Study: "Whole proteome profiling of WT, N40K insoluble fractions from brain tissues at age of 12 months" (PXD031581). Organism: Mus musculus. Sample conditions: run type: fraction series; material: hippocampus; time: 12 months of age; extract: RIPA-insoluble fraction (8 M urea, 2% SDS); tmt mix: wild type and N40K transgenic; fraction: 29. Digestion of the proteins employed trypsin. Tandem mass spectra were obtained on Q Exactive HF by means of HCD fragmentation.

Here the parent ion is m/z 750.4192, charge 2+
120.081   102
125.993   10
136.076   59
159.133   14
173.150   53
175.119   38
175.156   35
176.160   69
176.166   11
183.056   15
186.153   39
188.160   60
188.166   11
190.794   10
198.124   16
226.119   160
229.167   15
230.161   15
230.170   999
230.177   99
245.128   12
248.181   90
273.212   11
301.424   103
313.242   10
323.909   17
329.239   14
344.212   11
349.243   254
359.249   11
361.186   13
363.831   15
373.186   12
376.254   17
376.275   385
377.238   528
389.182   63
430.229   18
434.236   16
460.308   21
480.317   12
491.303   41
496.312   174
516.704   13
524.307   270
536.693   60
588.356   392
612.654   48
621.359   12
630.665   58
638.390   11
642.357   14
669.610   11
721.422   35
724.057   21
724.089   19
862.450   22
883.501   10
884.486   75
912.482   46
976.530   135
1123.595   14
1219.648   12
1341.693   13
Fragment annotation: 376.275 = y1+ +K(tmt) | 491.303 = y2+ +D | 588.356 = y3+ +P | 976.530 = y6+ +PQY | 1123.595 = y7+ +F | 377.238 = b1+ +(tmt)-F | 524.307 = b2+ +F | 621.359 = b3+ +P | 912.482 = b5+ +QY | 359.249 = y1-NH3+ | 862.450 = y5-NH3+ | 349.243 = a1+ | 496.312 = a2+ | 884.486 = a5+ | 198.124 = internal PQ-CO | 226.119 = internal PQ | 245.128 = internal FP | 373.186 = internal FPQ | 389.182 = internal PQY | 120.081 = imm F | 136.076 = imm Y | 230.170 = intact tag
Peptide call: (tmt)-FFPQYPDK(tmt)
Confidence: confident, 99%
Alternatives: none
Mods: a TMT 6/10/11-plex tag on the N-terminus and a TMT 6/10/11-plex tag on K8; Calculated monoisotopic mass: 1498.8226 Da; Precursor mass error: +0.8 ppm; Intensity explained: 76%; Backbone bonds with an ion: 6 of 7; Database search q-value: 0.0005; Observed mass: 1498.824 Da; Residues the ladder does not order: Q4-Y5